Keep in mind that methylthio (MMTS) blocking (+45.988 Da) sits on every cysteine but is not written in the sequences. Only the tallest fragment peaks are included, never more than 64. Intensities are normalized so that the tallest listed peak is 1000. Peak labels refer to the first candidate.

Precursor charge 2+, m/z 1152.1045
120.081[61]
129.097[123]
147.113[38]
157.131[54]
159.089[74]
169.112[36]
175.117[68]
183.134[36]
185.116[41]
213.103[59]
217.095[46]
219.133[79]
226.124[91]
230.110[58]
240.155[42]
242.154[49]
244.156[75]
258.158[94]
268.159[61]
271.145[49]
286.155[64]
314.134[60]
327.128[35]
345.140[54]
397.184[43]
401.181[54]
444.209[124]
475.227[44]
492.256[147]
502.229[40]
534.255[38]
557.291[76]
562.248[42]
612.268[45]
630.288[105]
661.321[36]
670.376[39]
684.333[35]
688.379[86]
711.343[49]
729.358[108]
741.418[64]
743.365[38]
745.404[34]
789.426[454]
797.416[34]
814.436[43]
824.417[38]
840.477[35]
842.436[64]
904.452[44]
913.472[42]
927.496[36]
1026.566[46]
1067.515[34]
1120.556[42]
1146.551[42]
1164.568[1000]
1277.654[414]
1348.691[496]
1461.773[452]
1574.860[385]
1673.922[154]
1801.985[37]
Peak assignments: nothing assigned
Suggested sequence: unassigned
Neutral mass: 2302.194 Da

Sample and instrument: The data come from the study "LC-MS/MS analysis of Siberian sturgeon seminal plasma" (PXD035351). Organism(s): Acipenser baerii. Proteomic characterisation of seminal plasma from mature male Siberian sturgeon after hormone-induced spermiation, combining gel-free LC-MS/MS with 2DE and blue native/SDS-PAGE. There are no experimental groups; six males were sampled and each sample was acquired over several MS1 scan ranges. Seminal plasma by double centrifugation, 3 kDa concentration; TCEP reduction, MMTS alkylation, trypsin digestion, HLB desalting; Evosep One with C18 column, Orbitrap Exploris 480 DDA HCD, four MS1 ranges (350-600, 600-800, 800-1400, 350-1400 m/z). Digestion enzyme: trypsin. Data acquired on Orbitrap Exploris 480.